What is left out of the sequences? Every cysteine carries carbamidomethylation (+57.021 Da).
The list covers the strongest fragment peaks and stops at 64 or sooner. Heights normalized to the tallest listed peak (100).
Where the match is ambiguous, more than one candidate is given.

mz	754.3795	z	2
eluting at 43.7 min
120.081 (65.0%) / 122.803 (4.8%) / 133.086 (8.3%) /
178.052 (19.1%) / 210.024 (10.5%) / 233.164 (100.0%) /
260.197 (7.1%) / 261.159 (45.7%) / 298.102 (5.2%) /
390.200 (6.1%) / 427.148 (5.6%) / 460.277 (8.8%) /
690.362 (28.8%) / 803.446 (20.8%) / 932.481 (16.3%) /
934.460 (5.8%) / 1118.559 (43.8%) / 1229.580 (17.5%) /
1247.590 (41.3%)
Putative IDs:
1) FLEGEELTEAEIK (confident, 99%)
PTMs: none
Calculated mass: 1506.7454 Da
Matched intensity: 87%
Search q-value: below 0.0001
From protein: Elongation factor G (fusA, A0A9R0NRC4)
Residues: 233-245
Species: Amycolatopsis mediterranei
Stretches of unproven order: F1-L2, G4-E5, T8-E9, A10-E11, I12-K13
Identified fragments: 260.197: y2 | 460.277: y4 | 690.362: y6 | 803.446: y7 | 932.481: y8 | 1118.559: y10 | 1247.590: y11 | 261.159: b2 | 390.200: b3 | 1229.580: y11-H2O | 233.164: a2 | 120.081: F immonium

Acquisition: Organism of origin: Amycolatopsis mediterranei S699. Sample conditions: material: cells. The protease used was trypsin. Acquisition instrument: Q Exactive.